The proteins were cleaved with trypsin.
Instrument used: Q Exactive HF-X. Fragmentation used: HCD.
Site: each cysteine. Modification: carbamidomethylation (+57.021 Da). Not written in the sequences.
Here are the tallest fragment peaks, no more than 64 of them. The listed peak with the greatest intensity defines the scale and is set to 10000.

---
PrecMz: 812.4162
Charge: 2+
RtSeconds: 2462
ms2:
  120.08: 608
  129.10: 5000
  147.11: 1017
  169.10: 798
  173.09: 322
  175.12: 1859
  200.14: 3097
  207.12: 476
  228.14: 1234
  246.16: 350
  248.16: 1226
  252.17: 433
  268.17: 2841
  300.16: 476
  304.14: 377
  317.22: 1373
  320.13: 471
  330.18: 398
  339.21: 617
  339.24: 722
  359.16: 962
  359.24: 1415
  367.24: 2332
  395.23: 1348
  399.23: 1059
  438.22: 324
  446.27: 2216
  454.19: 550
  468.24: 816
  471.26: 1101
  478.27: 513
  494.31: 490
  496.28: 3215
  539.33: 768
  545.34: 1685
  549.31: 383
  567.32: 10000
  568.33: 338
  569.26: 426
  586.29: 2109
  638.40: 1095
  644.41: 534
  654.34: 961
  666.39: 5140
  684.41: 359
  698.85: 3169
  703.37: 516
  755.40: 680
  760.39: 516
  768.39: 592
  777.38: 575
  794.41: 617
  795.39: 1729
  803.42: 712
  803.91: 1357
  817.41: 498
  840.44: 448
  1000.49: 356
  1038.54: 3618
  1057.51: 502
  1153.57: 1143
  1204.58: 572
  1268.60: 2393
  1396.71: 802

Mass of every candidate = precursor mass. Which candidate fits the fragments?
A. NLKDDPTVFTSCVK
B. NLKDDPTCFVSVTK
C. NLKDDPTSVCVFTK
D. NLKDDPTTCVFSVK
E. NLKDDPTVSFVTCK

C - NLKDDPTSVCVFTK.

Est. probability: 99%
Fragment ions: 120.08 = imm F | 129.10 = y1-H2O | 147.11 = y1 | 200.14 = a2 | 228.14 = b2 | 248.16 = y2 | 339.21 = b3-NH3 | 359.16 = internal-KDD | 395.23 = y3 | 471.26 = b4 | 494.31 = y4 | 569.26 = b5-NH3 | 586.29 = b5 | 654.34 = y5 | 698.85 = y12(2+) | 755.40 = y13(2+) | 803.42 = precursor-H2O(2+) | 803.91 = precursor-NH3(2+) | 840.44 = y7 | 1038.54 = y9 | 1153.57 = y10 | 1268.60 = y11 | 1396.71 = y12